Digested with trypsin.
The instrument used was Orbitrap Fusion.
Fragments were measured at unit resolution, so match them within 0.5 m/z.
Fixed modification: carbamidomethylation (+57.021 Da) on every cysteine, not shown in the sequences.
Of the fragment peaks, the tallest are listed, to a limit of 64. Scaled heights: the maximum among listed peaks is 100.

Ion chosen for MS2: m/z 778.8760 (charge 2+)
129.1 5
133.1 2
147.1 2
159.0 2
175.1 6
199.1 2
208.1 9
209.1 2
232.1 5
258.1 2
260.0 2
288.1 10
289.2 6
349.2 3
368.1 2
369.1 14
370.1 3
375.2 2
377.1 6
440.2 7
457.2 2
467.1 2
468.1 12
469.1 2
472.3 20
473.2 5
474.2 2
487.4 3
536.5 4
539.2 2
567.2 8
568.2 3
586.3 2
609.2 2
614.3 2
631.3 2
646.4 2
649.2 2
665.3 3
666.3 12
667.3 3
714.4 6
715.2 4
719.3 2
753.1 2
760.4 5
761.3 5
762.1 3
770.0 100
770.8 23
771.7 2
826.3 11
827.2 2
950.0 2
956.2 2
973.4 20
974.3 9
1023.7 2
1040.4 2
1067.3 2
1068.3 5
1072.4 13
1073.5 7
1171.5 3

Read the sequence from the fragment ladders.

The uncharged mass of the precursor at m/z 778.8760 (2+) is 1555.737 Da.

y series from the C-terminal end, starting value H2O + H+ (19.018):
y1 175.1: +156.1 = R
y2 288.1: +113.0 = L/I
y3 375.2: +87.1 = S
y4 472.3: +97.1 = P
y5 609.2: +136.9 = H
y6 666.3: +57.1 = G
y7 826.3: +160.0 = C(+57.02)
y8 973.4: +147.1 = F
y9 1072.4: +99.0 = V
y10 1171.5: +99.1 = V
Step from the last y ion to MH+: 385.2 = a gap of unknown composition

These singly charged ions give only part of the sequence: [385.2 Da]VVFCGHPSLR. I and L are not distinguished.

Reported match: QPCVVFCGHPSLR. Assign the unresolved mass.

The gap of 385.2 is QPC(+57.02), calculated 385.142.
The peptide's calculated mass is 1555.739 Da.

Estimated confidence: 0.99
Matched peaks: y1 175.1, b2-H2O 208.1, y2 288.1, b3-H2O 368.1, b3-NH3 369.1, b3-NH3 iso1 370.1, y3 375.2, b4-H2O 467.1, b4-NH3 468.1, b4-NH3 iso1 469.1, y4 472.3, y4 iso1 473.2, b5-NH3 567.2, b5-NH3 iso1 568.2, y10++ 586.3, y5 609.2, y6-NH3 649.2, y6 666.3, y6 iso1 667.3, precursor-H2O++ 770.0, y7 826.3, y7 iso1 827.2, y8 973.4, y8 iso1 974.3, b9-NH3 1068.3, y9 1072.4, y9 iso1 1073.5, y10 1171.5